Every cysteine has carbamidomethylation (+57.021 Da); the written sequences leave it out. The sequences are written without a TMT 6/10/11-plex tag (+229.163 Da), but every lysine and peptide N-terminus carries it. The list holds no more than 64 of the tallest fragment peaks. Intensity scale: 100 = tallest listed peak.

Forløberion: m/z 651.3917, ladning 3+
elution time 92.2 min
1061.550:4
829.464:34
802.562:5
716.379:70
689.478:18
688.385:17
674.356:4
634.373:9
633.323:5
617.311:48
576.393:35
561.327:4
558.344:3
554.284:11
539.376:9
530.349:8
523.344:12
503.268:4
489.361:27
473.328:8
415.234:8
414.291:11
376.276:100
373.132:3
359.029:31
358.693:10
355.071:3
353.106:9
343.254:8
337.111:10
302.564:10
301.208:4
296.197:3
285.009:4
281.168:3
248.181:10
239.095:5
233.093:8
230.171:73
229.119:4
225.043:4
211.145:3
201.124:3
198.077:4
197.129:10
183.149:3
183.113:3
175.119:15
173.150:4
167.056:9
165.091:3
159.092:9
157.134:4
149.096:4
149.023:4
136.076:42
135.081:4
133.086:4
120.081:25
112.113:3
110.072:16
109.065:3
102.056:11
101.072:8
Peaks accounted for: 376.28 y1, 489.36 y2, 576.39 y3, 689.48 y4, 802.56 y5, 503.27 b3, 617.31 b4, 716.38 b5, 829.46 b6, 1061.55 b8-H2O, 688.39 a5, 183.11 internal IS-H2O, 201.12 internal IS, 136.08 imm. Y, 230.17 whole tag
Candidate: DGTNVLYSALISLK (confidence 0.99)
Modified residues: only the fixed ones | Theoretical neutral mass: 1951.1396 Da | Share of listed intensity explained: 57% | Protein's organism: Mus musculus

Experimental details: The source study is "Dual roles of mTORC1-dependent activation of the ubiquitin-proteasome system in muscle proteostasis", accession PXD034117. Taxonomy: Mus musculus. Recorded for this sample: material: skeletal muscle. Digestion enzyme: trypsin. Which instrument? Q Exactive HF.